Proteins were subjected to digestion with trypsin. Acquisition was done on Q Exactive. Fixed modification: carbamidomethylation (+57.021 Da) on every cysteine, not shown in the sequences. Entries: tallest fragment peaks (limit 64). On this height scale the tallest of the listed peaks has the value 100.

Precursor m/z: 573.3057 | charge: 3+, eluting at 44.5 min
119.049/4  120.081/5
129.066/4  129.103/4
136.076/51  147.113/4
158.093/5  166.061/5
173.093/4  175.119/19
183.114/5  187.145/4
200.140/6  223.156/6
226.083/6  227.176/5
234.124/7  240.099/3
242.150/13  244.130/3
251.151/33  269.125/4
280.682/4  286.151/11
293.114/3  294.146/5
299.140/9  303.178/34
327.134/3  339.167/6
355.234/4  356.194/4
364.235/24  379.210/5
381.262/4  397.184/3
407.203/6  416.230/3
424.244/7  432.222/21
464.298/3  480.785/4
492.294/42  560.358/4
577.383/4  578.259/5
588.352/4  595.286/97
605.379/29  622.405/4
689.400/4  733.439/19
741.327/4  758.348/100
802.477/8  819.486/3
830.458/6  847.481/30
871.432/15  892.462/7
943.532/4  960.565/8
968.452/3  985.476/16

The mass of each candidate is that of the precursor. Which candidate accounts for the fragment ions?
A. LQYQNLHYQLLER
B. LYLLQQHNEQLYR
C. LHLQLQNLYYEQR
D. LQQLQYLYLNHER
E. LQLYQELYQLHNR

LHLQLQNLYYEQR, listed as C. The counts of b and y ions that match are 2 for A, 1 for B, 16 for C, 2 for D and 3 for E.

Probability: 0.99
Ion assignments:
ion	m/z
imm(Y)	136.076
y1-NH3	158.093
y1	175.119
a2	223.156
internal LQ	242.150
b2	251.151
y2-NH3	286.151
internal YE	293.114
internal YY-CO	299.140
y2	303.178
internal YY	327.134
internal LQL	355.234
internal LQN	356.194
b3	364.235
internal HLQ	379.210
b7++	424.244
y3	432.222
a4	464.298
b8++	480.785
b4	492.294
a5	577.383
y4-NH3	578.259
b5-NH3	588.352
y4	595.286
b5	605.379
b6	733.439
y5-NH3	741.327
y5	758.348
a7	819.486
b7-NH3	830.458
b7	847.481
y6	871.432
b8-NH3	943.532
b8	960.565
y7-NH3	968.452
y7	985.476